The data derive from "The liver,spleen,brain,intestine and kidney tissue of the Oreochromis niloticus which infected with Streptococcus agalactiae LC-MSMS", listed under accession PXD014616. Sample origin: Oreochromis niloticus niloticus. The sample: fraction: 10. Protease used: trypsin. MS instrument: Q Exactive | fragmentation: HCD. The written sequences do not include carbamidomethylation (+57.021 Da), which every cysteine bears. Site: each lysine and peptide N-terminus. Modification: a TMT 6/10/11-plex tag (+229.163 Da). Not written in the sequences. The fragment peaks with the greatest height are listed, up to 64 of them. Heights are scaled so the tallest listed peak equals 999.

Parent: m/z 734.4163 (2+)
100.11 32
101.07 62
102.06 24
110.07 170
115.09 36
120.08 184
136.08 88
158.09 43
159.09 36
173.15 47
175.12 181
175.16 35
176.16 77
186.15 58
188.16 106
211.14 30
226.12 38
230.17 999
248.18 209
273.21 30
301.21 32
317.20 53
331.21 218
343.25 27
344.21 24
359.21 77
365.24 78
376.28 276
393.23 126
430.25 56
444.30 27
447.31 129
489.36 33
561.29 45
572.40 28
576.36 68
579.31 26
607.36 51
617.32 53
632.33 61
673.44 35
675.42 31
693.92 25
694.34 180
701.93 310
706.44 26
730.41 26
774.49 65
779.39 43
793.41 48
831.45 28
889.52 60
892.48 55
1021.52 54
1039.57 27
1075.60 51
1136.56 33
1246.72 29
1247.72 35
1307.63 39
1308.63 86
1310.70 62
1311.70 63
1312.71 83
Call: YWDVVEAK
Chance of being right: 99%
Theoretical neutral mass: 1466.8175 Da
Precursor error: +0.4 ppm
Matched intensity: 44%
Bonds covered: 7 of 7
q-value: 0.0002
Protein: Zgc:112496 (zgc:112496, I3KVM3)
Protein positions: 20-27
Taxon: Oreochromis niloticus
Annotated peaks: 376.28 y1 | 447.31 y2 | 576.36 y3 | 675.42 y4 | 774.49 y5 | 889.52 y6 | 1075.60 y7 | 393.23 b1 | 579.31 b2 | 694.34 b3 | 793.41 b4 | 892.48 b5 | 1021.52 b6 | 365.24 a1 | 102.06 imm(E) | 136.08 imm(Y) | 159.09 imm(W) | 230.17 tag ion